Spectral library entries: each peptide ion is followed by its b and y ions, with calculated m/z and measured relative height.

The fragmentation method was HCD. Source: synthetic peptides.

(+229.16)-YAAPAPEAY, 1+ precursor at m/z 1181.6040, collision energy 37
- moz: 182.08 | y: 0.04 | label: y1
- moz: 253.12 | y: 0.03 | label: y2
- moz: 382.16 | y: 0.01 | label: y3
- moz: 393.23 | y: 0.58 | label: b1
- moz: 464.27 | y: 1.00 | label: b2
- moz: 479.21 | y: 0.16 | label: y4
- moz: 535.31 | y: 0.78 | label: b3
- moz: 550.25 | y: 0.02 | label: y5
- moz: 632.36 | y: 0.12 | label: b4
- moz: 647.30 | y: 0.02 | label: y6
- moz: 703.40 | y: 0.13 | label: b5
- moz: 929.49 | y: 0.03 | label: b7

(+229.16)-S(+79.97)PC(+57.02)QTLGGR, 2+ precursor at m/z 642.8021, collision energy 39
- moz: 175.12 | y: 0.55 | label: y1
- moz: 232.14 | y: 0.05 | label: y2
- moz: 289.16 | y: 0.17 | label: y3
- moz: 397.17 | y: 0.58 | label: b1
- moz: 402.25 | y: 0.16 | label: y4
- moz: 444.72 | y: 0.04 | label: y8++
- moz: 503.29 | y: 0.17 | label: y5
- moz: 631.35 | y: 0.16 | label: y6
- moz: 654.25 | y: 0.03 | label: b3
- moz: 782.31 | y: 0.05 | label: b4
- moz: 791.38 | y: 0.13 | label: y7
- moz: 888.44 | y: 1.00 | label: y8

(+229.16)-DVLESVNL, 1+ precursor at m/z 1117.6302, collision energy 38
- moz: 246.14 | y: 0.02 | label: y2
- moz: 345.20 | y: 1.00 | label: b1
- moz: 444.27 | y: 0.71 | label: b2
- moz: 557.35 | y: 0.54 | label: b3
- moz: 686.39 | y: 0.62 | label: b4
- moz: 773.42 | y: 0.44 | label: b5
- moz: 872.49 | y: 0.06 | label: b6
- moz: 986.54 | y: 0.04 | label: b7